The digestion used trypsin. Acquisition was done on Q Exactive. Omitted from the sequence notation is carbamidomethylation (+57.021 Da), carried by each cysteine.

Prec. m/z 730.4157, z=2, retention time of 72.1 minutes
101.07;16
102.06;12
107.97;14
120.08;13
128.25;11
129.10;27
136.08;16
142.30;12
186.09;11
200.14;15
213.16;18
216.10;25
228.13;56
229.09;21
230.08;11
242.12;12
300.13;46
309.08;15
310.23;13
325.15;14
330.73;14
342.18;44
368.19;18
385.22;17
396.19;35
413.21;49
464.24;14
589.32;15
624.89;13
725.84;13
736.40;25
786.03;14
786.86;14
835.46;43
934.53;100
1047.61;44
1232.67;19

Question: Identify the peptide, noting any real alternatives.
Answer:
  INNAIVVFNTQVK	99%

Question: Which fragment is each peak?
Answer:
m/z 589.32: y5
m/z 736.40: y6
m/z 835.46: y7
m/z 934.53: y8
m/z 1047.61: y9
m/z 1232.67: y11
m/z 228.13: b2
m/z 342.18: b3
m/z 413.21: b4
m/z 129.10: y1-18
m/z 325.15: b3-17
m/z 396.19: b4-17
m/z 200.14: a2
m/z 186.09: internal NA
m/z 216.10: internal NT
m/z 229.09: internal NN
m/z 300.13: internal NNA
m/z 101.07: imm Q
m/z 120.08: imm F

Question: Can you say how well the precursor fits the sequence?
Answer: The calculated m/z is 730.4170, so the error is -1.8 ppm.

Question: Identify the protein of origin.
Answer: GDSL esterase/lipase At1g33811 (At1g33811, Q8L5Z1, Arabidopsis thaliana), residues 251 to 263 (shared; other genes: 3).